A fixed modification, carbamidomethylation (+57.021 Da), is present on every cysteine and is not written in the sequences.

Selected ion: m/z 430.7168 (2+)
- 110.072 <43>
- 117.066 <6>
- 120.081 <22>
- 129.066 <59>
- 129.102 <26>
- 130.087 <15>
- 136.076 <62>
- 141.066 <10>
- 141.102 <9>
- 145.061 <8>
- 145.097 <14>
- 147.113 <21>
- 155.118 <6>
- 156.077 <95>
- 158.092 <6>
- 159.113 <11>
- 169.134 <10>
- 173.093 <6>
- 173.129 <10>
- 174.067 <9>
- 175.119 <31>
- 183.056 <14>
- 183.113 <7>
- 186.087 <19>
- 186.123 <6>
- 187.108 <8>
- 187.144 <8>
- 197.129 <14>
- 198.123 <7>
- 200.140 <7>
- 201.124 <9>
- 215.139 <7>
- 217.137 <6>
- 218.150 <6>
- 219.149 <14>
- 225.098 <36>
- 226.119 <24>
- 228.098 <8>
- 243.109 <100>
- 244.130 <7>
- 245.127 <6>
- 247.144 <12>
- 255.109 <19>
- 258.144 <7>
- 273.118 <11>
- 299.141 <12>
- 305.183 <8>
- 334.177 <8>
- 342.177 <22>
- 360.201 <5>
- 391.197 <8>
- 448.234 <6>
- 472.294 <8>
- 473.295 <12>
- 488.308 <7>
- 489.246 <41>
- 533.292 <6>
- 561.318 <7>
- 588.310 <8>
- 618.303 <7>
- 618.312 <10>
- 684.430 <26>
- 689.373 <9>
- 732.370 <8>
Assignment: GAGSVFVSH
ID confidence: 0.99
Theoretical neutral mass: 859.4188 Da | Precursor mass error: +0.3 ppm | Bond coverage: 7 of 8 | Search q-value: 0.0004 | Protein match: Large ribosomal subunit protein uL2 (RpL8, Q95V39) | Organism: Spodoptera frugiperda | Specificity: one end was not made by the enzyme | Stretches of unproven order: G1-A2
Assignments:
y2: 243.11
y1: 156.08
b2: 129.07
imm. H: 110.07
y4: 489.25
y2-H2O: 225.10
internal GSV-H2O: 226.12
imm. F: 120.08
y3: 342.18
b4-H2O: 255.11
b3: 186.09
internal VF-CO: 219.15
internal VF: 247.14
internal SV-CO: 159.11
b4: 273.12
internal SVF: 334.18
internal GS: 145.06
y7: 732.37
y5: 588.31
internal GSVF: 391.20
internal SV: 187.11
internal GSV: 244.13
a3: 158.09
y4^2: 245.13
internal GS-CO: 117.07

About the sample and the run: The study's record names Spodoptera frugiperda and Trichoplusia ni. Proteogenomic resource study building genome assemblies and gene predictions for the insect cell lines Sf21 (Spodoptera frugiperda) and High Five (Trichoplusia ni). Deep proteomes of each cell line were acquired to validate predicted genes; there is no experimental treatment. Sample conditions: strain: Sf21; material: cells; extract: tryptic peptides, high pH reversed-phase prefractionated; method: MaxQuant Andromeda peak list, HCD FTMS. The sample was digested using trypsin. Processing: isotope clusters collapsed and converted to charge 1; other peaks left as measured.